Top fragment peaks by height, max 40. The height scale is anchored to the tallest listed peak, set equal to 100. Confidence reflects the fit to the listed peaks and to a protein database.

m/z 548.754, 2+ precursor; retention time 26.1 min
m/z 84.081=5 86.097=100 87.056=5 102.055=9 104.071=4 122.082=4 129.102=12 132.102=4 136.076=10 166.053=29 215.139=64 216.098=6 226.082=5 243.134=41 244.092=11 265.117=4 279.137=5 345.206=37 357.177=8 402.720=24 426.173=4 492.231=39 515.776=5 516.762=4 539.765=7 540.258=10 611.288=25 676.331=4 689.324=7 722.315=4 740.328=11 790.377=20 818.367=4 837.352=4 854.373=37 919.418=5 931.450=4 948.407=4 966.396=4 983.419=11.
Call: NELEAFNM(+15.99)L, 0.99
Modifications: oxidation on M8
Theoretical neutral mass: 1095.4907 Da
Intensity explained: 48%
Backbone bonds with an ion: 5 of 8
Source protein: Probable methyltransferase-like protein 25 (METTL25, Q8N6Q8)
Species: Homo sapiens
Observed mass: 1095.493 Da
Residues whose order the peaks leave open: N1-E2, A5-N7
Fragment annotation: 132.10 is y1, 279.14 is y2, 611.29 is y5, 740.33 is y6, 244.09 is b2, 357.18 is b3, 818.37 is b7, 215.14 is y2-64, 676.33 is y6-64, 722.32 is y6-18, 226.08 is b2-18, 87.06 is a1, 216.10 is a2, 790.38 is a7, 86.10 is imm L/I, 102.06 is imm E

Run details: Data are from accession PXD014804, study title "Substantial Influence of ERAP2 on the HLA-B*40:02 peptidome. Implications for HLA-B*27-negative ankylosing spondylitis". Sampled organism(s): Homo sapiens. Recorded for this sample: strain: HMy2.C1R transfected with HLA-B*40:02; material: B lymphoblastoid cells; extract: HLA class I-bound peptides (W6/32 immunoaffinity, acid elution). These are peptides measured without any protease digest. MS2 spectra: HCD, acquired on Q Exactive.